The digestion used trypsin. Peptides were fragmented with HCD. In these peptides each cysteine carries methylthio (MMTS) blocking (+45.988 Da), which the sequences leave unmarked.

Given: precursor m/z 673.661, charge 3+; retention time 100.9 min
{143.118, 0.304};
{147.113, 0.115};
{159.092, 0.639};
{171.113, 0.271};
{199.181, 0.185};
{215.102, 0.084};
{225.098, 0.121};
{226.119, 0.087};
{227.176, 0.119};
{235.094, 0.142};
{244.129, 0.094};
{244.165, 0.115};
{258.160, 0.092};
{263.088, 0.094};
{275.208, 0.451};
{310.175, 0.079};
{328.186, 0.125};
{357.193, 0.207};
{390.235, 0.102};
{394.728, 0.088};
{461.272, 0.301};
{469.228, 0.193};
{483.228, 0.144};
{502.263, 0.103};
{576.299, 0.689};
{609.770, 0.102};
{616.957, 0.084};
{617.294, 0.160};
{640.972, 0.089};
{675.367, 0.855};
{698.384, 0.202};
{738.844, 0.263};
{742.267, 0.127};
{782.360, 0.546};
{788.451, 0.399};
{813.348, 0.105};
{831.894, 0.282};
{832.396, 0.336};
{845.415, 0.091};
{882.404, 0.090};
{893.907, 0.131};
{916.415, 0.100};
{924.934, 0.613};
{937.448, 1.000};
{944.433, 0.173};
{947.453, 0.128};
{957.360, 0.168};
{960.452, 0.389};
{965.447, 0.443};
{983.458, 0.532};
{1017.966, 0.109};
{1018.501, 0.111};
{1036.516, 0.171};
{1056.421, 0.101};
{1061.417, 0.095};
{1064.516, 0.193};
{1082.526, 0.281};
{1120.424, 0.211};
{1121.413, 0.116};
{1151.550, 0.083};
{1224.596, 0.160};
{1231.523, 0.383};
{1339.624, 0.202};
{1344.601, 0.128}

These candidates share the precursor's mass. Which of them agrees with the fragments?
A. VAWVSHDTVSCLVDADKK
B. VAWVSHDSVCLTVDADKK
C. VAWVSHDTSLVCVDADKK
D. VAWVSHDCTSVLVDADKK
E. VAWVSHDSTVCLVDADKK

Choose E, VAWVSHDSTVCLVDADKK. The matched b and y ions number 22 for A, 17 for B, 18 for C, 19 for D and 25 for E.

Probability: 0.99
Labelled peaks:
m/z 143.118: a2
m/z 147.113: y1
m/z 159.092: immonium W
m/z 171.113: b2
m/z 215.102: internal VD
m/z 225.098: internal SH
m/z 235.094: internal CL-CO
m/z 244.129: internal DK
m/z 263.088: internal CL
m/z 275.208: y2
m/z 328.186: internal LVD
m/z 357.193: b3
m/z 390.235: y3
m/z 394.728: y7 2+
m/z 461.272: y4
m/z 469.228: y8 2+
m/z 483.228: b9-H2O 2+
m/z 576.299: y5
m/z 616.957: y16 3+
m/z 617.294: y16 3+ iso1
m/z 675.367: y6
m/z 738.844: y13 2+
m/z 782.360: y14 2+
m/z 788.451: y7
m/z 831.894: y15 2+
m/z 832.396: y15 2+ iso1
m/z 882.404: b8
m/z 916.415: y16-NH3 2+
m/z 924.934: y16 2+
m/z 937.448: y8
m/z 960.452: y17 2+
m/z 965.447: b9-H2O
m/z 983.458: b9
m/z 1018.501: y9-H2O
m/z 1036.516: y9
m/z 1064.516: b10-H2O
m/z 1082.526: b10
m/z 1224.596: y11
m/z 1231.523: b11
m/z 1339.624: y12
m/z 1344.601: b12